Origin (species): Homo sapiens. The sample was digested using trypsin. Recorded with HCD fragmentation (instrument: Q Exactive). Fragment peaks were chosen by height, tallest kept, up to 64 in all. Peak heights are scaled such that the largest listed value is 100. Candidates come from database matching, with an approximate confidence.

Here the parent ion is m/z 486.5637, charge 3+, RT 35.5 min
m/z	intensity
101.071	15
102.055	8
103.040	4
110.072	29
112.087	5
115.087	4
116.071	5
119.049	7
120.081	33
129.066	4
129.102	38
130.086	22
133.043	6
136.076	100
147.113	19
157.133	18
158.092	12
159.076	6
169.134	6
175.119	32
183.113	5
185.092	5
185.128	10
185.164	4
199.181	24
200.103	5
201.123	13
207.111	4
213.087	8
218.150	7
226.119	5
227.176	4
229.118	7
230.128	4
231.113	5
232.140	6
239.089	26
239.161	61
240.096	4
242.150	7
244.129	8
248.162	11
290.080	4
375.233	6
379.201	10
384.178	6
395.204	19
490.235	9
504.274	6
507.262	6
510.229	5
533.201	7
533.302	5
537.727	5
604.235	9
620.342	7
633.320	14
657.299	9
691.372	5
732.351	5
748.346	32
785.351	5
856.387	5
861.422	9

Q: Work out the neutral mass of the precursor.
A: (m/z − 1.00728) × 3 = 1456.669 Da.

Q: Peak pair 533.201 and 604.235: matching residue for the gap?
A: The match is alanine (A): gap 71.034, residue mass 71.037.

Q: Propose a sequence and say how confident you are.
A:
1. KDC(cam)EAYALQMTK (0.99)

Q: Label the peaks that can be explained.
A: 147.113 is y1 +K, 248.162 is y2 +T, 379.201 is y3 +M, 507.262 is y4 +Q, 620.342 is y5 +L, 691.372 is y6 +A, 244.129 is b2 +KD, 533.201 is b4 +C(cam)E, 604.235 is b5 +A, 129.102 is y1-H2O, 130.086 is y1-NH3, 116.071 is y2-NH3++, 490.235 is y4-NH3, 226.119 is b2-H2O, 101.071 is imm(Q), 102.055 is imm(E), 133.043 is imm(C(cam)), 136.076 is imm(Y)

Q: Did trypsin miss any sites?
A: 1 left uncut: after K1.